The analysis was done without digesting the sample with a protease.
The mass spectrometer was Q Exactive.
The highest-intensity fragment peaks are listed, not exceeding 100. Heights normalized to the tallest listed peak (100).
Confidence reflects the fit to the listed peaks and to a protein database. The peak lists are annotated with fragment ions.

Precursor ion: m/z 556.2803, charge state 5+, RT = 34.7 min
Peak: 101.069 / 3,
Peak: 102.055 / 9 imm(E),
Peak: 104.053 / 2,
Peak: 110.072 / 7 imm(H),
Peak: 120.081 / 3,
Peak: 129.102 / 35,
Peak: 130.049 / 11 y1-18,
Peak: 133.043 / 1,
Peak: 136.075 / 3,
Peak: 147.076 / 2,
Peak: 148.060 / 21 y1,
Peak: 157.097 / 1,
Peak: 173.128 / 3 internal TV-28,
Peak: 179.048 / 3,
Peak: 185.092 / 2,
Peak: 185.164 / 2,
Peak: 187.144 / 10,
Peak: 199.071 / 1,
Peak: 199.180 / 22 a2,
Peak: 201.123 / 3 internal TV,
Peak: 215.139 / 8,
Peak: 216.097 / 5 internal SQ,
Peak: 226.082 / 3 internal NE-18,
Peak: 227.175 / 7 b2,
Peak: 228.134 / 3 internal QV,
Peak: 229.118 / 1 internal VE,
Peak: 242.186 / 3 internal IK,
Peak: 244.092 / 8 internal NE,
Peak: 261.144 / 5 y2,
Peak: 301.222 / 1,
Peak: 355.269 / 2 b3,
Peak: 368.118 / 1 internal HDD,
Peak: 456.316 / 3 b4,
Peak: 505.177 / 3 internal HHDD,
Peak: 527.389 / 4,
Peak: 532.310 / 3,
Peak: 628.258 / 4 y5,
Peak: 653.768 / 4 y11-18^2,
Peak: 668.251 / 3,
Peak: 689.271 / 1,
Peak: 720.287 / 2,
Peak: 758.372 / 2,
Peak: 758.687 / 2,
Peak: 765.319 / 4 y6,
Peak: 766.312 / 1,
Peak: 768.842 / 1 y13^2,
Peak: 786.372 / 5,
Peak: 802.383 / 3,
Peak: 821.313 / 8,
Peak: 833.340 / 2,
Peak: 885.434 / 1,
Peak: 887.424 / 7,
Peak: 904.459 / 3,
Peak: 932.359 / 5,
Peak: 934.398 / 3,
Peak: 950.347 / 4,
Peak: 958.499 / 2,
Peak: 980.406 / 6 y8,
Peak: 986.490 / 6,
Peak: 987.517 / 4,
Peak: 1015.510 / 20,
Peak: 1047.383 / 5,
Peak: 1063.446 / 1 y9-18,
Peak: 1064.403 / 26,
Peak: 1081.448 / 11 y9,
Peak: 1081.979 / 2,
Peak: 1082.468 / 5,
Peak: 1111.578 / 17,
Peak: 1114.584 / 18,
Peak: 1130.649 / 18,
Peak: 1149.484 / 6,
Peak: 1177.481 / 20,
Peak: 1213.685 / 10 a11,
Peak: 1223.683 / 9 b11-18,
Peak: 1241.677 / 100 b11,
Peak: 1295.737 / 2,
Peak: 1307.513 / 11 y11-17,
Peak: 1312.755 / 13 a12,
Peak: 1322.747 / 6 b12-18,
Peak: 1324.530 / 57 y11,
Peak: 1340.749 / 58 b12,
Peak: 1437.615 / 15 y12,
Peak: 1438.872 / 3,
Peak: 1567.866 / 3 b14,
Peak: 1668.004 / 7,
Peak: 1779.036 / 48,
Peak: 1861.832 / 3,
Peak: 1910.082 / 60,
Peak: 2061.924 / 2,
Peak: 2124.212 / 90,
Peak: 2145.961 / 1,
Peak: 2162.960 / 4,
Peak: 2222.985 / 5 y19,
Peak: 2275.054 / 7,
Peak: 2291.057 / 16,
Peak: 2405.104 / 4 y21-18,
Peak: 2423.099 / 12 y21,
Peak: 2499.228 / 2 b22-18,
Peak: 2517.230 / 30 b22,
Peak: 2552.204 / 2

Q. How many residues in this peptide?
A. A total of 24 residues.

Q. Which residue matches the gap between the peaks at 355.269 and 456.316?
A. The match is threonine (T): gap 101.047, residue mass 101.048.

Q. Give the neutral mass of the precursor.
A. With 1.00728 as the proton mass, (m/z − 1.00728) × 5 = 2776.365 Da.

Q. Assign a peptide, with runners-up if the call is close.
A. {"LIKTVETRDGQVINETSQHHDDLE": "99%"}

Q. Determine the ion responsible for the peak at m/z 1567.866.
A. Ion: b14. m/z: 1567.866. Corresponds to the first 14 residues (LIKTVETRDGQVIN), charge 1+.

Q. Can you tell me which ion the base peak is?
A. m/z 1241.677 = b11; the first 11 residues (LIKTVETRDGQ), charge 1+.

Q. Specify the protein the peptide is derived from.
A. Vimentin (VIM, P08670), residues 443 to 466.